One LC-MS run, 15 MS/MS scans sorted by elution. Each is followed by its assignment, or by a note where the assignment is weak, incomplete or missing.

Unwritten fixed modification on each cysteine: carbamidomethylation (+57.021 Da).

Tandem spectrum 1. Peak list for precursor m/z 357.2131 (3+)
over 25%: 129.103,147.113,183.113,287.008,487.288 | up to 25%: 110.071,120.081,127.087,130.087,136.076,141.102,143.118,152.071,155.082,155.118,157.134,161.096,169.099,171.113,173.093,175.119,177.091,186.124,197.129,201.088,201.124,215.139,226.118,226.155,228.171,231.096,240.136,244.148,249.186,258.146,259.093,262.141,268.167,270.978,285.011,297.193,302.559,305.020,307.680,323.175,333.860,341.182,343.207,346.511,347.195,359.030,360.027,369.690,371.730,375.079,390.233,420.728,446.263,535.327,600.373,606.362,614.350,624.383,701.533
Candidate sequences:
1. EVVKPAVAEK (confidence 0.90)
Chemical formula: C48H84N12O15 | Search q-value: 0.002 | Measured neutral mass: 1068.617 Da | Order not shown by the fragments: E1-V3, P5-A6, A8-E9
Annotation:
y1-H2O 129.103
y1-NH3 130.087
y1 147.113
a2 201.124
y2-H2O 258.146
b5-H2O^2 268.167
internal-KPA 297.193
y6^2 307.680
y3 347.195
y7^2 371.730
y4 446.263
b5-H2O 535.327
b6-H2O 606.362
y6 614.350
b6 624.383

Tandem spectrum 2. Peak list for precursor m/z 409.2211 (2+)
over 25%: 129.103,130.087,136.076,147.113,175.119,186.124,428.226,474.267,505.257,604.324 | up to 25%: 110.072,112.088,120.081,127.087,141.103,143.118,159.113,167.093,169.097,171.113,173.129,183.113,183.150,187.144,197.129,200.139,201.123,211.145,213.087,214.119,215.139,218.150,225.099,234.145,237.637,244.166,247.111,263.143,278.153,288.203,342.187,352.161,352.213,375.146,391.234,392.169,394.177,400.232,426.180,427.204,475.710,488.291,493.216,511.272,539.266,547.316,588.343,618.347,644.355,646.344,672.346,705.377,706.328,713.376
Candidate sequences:
1. NVVICGR (confidence 0.55)
Measured neutral mass: 816.428 Da
Annotation:
imm(R-NH3) 112.088
y1 175.119
a2 186.124
b2 214.119
y3-NH3 375.146
y3 392.169
y4 505.257
y5 604.324

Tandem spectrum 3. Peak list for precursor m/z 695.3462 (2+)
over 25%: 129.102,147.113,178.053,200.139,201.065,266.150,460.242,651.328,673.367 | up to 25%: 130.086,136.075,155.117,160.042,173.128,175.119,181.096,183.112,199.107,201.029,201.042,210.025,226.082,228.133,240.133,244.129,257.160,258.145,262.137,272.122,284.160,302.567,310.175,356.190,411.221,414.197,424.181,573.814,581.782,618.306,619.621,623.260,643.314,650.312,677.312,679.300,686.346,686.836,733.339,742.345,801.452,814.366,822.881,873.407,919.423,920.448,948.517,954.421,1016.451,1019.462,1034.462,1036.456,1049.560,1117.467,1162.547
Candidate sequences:
1. NIKDSVDGTPTDK (confidence 0.99)
Chemical formula: C57H96N16O24 | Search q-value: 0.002 | Measured neutral mass: 1388.678 Da | Order not shown by the fragments: N1-I2, S5-V6, G8-T9, P10-T11
Annotation:
y1-H2O 129.102
y1-NH3 130.086
y1 147.113
a2 200.139
b2 228.133
y2-H2O 244.129
y2 262.137
internal-VDG 272.122
y4 460.242
y11^2 581.782
y6 618.306
precursor-H2O^2 686.346
precursor-NH3^2 686.836
y7 733.339
y9 919.423
y10-H2O 1016.451
y10 1034.462
y11 1162.547

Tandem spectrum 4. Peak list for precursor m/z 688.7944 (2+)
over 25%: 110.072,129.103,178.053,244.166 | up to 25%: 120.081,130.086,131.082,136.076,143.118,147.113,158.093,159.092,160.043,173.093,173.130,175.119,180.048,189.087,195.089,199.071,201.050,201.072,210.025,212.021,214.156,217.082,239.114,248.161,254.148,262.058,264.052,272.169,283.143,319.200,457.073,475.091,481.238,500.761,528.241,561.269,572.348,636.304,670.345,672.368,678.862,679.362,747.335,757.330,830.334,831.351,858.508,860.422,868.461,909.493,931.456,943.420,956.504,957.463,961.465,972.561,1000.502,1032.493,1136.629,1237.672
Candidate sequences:
1. ATTCIGSTDCYK (confidence 0.85)
Chemical formula: C55H89N15O22S2 | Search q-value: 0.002 | Measured neutral mass: 1375.574 Da | Order not shown by the fragments: A1-T2, T3-C4, G6-Y11
Annotation:
y1-H2O 129.103
y1-NH3 130.086
imm(Y) 136.076
y1 147.113
b2 173.093
y7 830.334
y8 943.420

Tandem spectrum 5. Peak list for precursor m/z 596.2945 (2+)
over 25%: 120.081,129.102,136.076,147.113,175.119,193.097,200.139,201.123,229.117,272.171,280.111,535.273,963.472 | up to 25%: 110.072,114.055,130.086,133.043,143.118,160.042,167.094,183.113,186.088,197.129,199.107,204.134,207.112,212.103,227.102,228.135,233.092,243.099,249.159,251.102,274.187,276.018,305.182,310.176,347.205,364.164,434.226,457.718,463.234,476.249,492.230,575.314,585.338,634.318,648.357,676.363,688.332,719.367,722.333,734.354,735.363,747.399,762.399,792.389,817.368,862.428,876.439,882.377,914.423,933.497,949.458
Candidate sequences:
1. DLSNNLTEGTK (confidence 0.99)
Chemical formula: C48H82N14O21 | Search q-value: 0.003 | Measured neutral mass: 1190.574 Da | Order not shown by the fragments: D1-L2, G9-T10
Annotation:
y1-H2O 129.102
y1-NH3 130.086
y1 147.113
a2 201.123
b2 229.117
y3 305.182
y4 434.226
y5 535.273
y6 648.357
y7 762.399
y8 876.439
y9 963.472

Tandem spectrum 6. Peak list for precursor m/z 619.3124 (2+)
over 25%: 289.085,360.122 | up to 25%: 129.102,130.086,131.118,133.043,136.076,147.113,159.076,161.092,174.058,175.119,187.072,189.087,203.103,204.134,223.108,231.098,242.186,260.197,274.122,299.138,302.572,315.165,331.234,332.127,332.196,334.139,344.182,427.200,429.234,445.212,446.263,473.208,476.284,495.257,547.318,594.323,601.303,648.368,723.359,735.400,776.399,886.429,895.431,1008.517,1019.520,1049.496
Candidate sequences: none found
Measured neutral mass: 1236.610 Da

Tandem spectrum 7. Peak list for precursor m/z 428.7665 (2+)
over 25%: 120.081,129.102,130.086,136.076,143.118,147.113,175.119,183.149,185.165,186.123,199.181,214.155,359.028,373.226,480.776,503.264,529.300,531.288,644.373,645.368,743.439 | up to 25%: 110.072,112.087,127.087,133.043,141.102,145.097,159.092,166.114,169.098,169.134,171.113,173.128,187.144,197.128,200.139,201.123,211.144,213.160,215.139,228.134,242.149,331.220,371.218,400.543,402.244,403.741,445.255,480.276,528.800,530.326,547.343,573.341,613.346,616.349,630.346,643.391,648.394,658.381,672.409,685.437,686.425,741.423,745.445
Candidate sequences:
1. LVIGVAER (confidence 0.60)
Measured neutral mass: 855.518 Da
Annotation:
imm(R-NH3) 112.087
y1 175.119
a2 185.165
b2 213.160
internal-GVA 228.134
y5 531.288
y6 644.373
y7 743.439

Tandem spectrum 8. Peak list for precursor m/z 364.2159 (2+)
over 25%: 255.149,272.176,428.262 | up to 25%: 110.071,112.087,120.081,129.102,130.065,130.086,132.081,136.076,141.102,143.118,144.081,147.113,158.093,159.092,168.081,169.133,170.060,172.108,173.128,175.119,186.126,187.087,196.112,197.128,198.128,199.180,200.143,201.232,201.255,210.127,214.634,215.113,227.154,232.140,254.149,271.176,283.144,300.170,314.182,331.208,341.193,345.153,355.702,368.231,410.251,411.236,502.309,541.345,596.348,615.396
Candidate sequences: no peptide assigned
Measured neutral mass: 726.417 Da

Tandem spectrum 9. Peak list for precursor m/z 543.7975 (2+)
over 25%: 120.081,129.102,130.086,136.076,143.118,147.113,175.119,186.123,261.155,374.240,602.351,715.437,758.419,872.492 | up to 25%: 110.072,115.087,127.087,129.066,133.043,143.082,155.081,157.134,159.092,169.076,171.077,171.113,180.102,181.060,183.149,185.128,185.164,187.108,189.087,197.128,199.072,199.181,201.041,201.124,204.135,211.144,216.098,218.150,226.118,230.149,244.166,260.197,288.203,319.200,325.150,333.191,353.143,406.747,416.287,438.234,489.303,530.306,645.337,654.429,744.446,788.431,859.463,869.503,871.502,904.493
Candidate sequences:
1. ESGPLGEGVLK at M+1 (confidence 0.90)
Chemical formula: C47H80N12O17 | Measured neutral mass: 1085.580 Da (M+1 peak) | Order not shown by the fragments: E1-S2, G6-E7, G8-V9
Annotation:
y1-H2O 129.102
y1-NH3 130.086
y1 147.113
a2 189.087
b2-H2O 199.072
y2 260.197
b4-H2O 353.143
y8^2 406.747
y4 416.287
y6 602.351
y7 715.437
y9 869.503

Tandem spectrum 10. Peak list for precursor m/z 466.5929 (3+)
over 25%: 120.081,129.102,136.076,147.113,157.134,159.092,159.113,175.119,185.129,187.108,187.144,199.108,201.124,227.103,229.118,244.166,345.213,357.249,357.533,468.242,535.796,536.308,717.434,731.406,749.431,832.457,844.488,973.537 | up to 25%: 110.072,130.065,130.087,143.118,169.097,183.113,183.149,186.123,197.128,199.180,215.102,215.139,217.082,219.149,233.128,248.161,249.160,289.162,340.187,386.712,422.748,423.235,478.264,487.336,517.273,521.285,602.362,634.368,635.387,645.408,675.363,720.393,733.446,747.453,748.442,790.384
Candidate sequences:
1. KNPVDEIDNLLK (confidence 0.45)
Measured neutral mass: 1396.757 Da
Annotation:
y1-H2O 129.102
y1-NH3 130.087
y1 147.113
y3^2 187.144
y4^2 244.166
y7^2 422.748
y4 487.336
y9-NH3^2 521.285
y5 602.362
y7 844.488

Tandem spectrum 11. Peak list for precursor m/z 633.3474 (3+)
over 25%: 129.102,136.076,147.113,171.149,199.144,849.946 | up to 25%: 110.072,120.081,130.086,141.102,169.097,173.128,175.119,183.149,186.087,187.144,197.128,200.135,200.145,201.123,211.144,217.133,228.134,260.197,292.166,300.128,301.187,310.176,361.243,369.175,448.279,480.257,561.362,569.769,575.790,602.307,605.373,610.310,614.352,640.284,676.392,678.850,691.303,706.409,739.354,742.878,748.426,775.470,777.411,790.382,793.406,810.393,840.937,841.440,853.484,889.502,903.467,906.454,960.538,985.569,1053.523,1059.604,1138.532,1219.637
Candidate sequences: unknown
Measured neutral mass: 1897.020 Da

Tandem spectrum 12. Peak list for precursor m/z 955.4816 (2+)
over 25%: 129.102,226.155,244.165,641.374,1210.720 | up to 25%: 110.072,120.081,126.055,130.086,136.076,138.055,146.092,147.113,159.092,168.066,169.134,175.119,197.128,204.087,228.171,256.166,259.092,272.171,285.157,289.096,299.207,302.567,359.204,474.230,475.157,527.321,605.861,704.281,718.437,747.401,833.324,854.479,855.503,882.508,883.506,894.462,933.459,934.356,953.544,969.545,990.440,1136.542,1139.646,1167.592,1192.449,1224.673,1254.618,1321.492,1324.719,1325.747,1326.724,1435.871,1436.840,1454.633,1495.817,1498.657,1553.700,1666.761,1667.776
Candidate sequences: no peptide assigned
Measured neutral mass: 1908.949 Da

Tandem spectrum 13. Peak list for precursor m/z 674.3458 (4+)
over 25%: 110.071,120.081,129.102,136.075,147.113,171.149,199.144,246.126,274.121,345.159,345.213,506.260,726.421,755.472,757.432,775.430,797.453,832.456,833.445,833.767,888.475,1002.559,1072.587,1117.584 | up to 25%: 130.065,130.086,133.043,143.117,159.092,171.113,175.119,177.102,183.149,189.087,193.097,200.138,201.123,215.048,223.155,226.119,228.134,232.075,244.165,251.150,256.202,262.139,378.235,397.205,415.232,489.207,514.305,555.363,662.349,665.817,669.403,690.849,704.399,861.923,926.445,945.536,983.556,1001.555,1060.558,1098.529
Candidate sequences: none found
Measured neutral mass: 2693.354 Da
Several fragments fit a peptide of similar m/z: ACDGLGLGVPFDK [z=2] - y1 147.113, b2 232.075, y2 262.139, y4 506.260, y6 662.349, y7 775.430, y8 832.456, y9 945.536, y10 1002.559, y11 1117.584

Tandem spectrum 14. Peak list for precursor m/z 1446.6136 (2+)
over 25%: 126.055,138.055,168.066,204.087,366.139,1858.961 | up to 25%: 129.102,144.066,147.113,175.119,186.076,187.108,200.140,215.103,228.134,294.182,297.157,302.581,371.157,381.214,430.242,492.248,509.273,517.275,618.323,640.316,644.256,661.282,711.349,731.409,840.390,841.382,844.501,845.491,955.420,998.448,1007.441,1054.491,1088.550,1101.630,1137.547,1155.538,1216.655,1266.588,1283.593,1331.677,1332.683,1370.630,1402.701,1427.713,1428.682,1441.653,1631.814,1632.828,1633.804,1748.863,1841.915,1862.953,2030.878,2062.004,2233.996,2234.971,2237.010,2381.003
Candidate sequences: unassigned
Measured neutral mass: 2891.213 Da

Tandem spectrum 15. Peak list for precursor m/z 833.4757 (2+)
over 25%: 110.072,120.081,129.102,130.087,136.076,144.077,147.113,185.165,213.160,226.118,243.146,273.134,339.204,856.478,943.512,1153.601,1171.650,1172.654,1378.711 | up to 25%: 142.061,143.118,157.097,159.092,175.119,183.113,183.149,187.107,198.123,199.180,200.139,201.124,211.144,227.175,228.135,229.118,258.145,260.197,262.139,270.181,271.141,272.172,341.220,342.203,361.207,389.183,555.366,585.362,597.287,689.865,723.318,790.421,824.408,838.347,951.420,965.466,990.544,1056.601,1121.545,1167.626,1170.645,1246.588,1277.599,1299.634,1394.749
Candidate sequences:
1. LASPIQLSPSSPIDLK (confidence 0.90)
Chemical formula: C75H128N18O24 | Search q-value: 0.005 | Measured neutral mass: 1664.937 Da | Order not shown by the fragments: L1-Q6, P9-S11, P12-D14
Annotation:
y1-H2O 129.102
y1-NH3 130.087
y1 147.113
y2 260.197
y5 585.362
y8 856.478
y9 943.512
y10 1056.601
y11-NH3 1167.626

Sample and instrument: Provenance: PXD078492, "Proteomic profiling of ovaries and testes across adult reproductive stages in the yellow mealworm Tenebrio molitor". This sample is of Tenebrio molitor origin. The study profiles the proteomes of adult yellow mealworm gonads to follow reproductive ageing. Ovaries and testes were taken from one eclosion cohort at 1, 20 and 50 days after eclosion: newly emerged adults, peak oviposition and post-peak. The sample: material: ovary; time: 1 days post-eclosion. Proteolysis was carried out with trypsin. Tandem mass spectra were obtained on Q Exactive HF by means of HCD fragmentation.